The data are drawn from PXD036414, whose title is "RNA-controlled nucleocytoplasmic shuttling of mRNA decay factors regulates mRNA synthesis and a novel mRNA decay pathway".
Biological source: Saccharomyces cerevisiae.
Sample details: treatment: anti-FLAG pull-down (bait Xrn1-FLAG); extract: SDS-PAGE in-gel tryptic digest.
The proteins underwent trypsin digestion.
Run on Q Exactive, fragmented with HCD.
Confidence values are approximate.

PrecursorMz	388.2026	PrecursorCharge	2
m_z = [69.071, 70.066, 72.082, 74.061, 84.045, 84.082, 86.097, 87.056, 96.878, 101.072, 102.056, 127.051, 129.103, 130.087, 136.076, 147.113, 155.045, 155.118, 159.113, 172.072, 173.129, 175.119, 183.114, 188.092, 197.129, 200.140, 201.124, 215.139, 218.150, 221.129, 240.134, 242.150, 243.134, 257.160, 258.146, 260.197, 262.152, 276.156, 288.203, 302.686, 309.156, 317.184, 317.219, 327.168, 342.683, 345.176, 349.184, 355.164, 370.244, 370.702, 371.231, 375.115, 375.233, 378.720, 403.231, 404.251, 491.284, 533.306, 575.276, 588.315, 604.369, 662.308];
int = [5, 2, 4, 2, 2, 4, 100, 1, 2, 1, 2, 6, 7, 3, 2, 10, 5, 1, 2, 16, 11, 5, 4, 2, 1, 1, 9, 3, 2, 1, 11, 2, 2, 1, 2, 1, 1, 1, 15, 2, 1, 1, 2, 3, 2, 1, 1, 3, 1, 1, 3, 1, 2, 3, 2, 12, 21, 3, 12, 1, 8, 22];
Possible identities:
#1 ISGDDIR (0.99)
PTMs: none
Elemental formula: C31H54N10O13
Calculated monoisotopic mass: 774.3872 Da
Cleavages seen: 6 of 6
Organism: Saccharomyces cerevisiae
Residues the ladder does not order: none
Identified fragments: 86.10 imm L/I, 173.13 a2, 175.12 y1, 183.11 b2-18, 201.12 b2, 240.13 b3-18, 258.15 b3, 288.20 y2, 355.16 b4-18, 375.12 internal SGDD, 403.23 y3, 575.28 y5, 662.31 y6
Looks chimeric with: GNISSGLK (2+, m/z 388.22): 147.11 y1, 172.07 b2, 260.20 y2, 317.22 y3, 404.25 y4, 491.28 y5, 604.37 y6